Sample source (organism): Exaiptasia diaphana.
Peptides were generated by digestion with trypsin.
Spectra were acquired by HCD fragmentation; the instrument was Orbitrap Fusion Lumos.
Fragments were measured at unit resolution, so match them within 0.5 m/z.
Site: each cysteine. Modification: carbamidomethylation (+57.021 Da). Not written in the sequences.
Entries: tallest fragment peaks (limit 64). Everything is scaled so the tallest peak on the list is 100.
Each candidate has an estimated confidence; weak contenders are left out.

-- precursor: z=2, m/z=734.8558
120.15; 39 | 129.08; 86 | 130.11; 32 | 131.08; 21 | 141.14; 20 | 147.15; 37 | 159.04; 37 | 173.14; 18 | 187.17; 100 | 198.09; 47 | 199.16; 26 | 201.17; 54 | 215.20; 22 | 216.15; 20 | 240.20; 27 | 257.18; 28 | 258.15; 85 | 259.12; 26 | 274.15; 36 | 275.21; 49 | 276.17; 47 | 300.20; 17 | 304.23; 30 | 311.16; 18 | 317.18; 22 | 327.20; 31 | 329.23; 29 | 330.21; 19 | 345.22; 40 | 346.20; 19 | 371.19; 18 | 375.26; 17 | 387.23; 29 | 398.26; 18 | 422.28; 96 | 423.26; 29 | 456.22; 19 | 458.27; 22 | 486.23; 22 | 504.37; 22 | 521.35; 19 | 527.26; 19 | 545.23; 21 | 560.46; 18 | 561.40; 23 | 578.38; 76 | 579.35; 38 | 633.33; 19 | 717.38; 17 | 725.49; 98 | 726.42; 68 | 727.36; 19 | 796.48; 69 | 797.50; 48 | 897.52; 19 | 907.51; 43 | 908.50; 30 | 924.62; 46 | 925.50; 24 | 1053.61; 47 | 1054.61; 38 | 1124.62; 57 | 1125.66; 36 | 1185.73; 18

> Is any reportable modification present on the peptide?
No, there is none to report.

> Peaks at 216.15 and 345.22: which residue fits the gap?
Gap 129.07: glutamate (E), residue mass 129.04.

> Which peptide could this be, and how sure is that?
ASGEAEQAFGVFQK (prob. 99%)

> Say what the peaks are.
{"imm. F": 120.15, "b2-18": 141.14, "y1": 147.15, "b2": 159.04, "b3-18": 198.09, "b3": 216.15, "y2-18": 257.18, "y2": 275.21, "a4": 317.18, "b4-18": 327.20, "b4": 345.22, "b5-18": 398.26, "y3": 422.28, "y3 isotope": 423.26, "y4-17": 504.37, "y4": 521.35, "b6-18": 527.26, "b6": 545.23, "y5-18": 560.46, "y5-17": 561.40, "y5": 578.38, "y5 isotope": 579.35, "y6": 725.49, "y7": 796.48, "y8": 924.62, "y8 isotope": 925.50, "y9": 1053.61, "y9 isotope": 1054.61, "y10": 1124.62, "y10 isotope": 1125.66}

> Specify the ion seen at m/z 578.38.
At m/z 578.38: y5, corresponding to the last 5 residues (GVFQK), charge 1+.

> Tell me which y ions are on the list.
y1, y2, y3, y4, y5, y6, y7, y8, y9 and y10.

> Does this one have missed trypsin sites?
No missed sites.

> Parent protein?
Uncharacterized protein (A0A913XJ28), residues 141 to 154.